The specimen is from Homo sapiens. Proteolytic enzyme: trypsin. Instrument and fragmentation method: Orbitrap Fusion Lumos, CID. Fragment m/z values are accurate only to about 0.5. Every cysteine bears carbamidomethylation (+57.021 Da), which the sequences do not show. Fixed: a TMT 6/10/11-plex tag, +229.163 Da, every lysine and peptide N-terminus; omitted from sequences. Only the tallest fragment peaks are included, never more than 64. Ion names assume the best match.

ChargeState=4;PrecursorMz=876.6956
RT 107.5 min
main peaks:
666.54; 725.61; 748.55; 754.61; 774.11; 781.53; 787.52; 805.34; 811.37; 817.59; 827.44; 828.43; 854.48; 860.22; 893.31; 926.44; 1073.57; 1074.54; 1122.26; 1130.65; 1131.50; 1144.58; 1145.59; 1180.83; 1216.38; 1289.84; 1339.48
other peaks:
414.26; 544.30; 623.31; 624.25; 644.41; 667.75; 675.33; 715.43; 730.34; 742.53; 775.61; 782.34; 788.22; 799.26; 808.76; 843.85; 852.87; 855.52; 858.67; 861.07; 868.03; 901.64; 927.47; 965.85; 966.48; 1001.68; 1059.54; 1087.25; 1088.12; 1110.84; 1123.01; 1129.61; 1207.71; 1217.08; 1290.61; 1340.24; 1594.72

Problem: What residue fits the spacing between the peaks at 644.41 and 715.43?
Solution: The step is 71.02; alanine (A) has residue mass 71.04 and matches it.

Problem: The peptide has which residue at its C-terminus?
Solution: Residue: arginine (R).

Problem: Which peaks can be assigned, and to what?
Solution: 544.30 (y5+), 730.34 (y7+ +GE), 827.44 (y8+ +P), 414.26 (y8++), 926.44 (y9+ +V), 1073.57 (y10+ +F), 1144.58 (y11+ +A), 787.52 (y16++), 1087.25 (y22++), 644.41 (b4+), 715.43 (b5+ +A), 666.54 (b11++), 774.11 (b13++ +SQ), 817.59 (b14++ +S), 901.64 (b16++ +PA), 965.85 (b17++ +E), 1001.68 (b18++ +A), 1180.83 (b22++), 1216.38 (b23++ +A), 1289.84 (b24++ +F), 1339.48 (b25++ +V), 1129.61 (b9-H2O+), 1122.26 (b21-H2O++), 828.43 (y8+ isotope), 927.47 (y9+ isotope), 1074.54 (y10+ isotope), 1145.59 (y11+ isotope)

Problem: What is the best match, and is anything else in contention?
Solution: TDTPAPPTHALSQSPAEADGSVAFVPGEAQVAR - 0.99

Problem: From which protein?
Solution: snRNA-activating protein complex subunit 4 (SNAPC4, Q5SXM2), residues 1150 to 1182.

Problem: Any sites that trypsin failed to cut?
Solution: None were missed.

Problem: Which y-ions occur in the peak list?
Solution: y5, y7, y8, y9, y10, y11, y16 and y22.